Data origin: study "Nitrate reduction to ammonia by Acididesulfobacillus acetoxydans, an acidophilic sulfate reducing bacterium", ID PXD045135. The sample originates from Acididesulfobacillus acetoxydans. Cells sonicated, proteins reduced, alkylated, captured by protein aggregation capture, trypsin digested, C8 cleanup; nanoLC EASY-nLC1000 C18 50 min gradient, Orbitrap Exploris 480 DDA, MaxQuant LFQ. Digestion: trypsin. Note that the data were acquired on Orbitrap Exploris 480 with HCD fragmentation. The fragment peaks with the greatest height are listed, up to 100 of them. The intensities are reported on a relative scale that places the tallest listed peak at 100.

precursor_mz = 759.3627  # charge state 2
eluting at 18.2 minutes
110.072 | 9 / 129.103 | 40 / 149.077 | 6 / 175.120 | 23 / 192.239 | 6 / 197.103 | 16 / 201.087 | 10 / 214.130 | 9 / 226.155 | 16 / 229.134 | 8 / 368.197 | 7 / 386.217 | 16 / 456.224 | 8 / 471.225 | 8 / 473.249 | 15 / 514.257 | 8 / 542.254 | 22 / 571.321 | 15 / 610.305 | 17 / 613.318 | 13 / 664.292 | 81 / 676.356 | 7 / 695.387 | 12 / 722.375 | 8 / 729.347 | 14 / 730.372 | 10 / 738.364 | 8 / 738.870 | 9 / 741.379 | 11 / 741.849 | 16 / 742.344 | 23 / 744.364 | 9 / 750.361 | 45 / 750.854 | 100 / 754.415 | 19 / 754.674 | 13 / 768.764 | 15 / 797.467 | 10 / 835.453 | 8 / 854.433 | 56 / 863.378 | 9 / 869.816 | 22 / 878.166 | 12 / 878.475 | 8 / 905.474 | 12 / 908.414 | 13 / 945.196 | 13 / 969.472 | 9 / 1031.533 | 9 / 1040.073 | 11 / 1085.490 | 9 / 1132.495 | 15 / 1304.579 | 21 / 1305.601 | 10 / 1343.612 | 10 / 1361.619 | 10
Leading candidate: GRFGMDMIHSPNR
Posterior probability: 99%
Mods: none | Molecular formula: C63H100N22O18S2 | Calculated mass: 1516.7027 Da | Share of listed intensity explained: 49% | Bond coverage: 7 of 12 | Protein match: NADH-quinone oxidoreductase subunit G 2 (DEACI_0614, A0A8S0VWC8) | Location: 266-278 | Observed mass: 1516.711 Da | Order not shown by the fragments: G1-R2, F3-M5, M7-I8, P11-N12
Assignments: 110.072 is imm(H), 175.120 is y1, 197.103 is b2-NH3, 214.130 is b2, 386.217 is y3, 456.224 is y4-NH3, 473.249 is y4, 610.305 is y5, 664.292 is b6, 750.361 is p-H2O 2+, 750.854 is p-NH3 2+, 854.433 is y7, 908.414 is b8, 969.472 is y8, 1132.495 is b10, 1304.579 is y11, 1343.612 is b12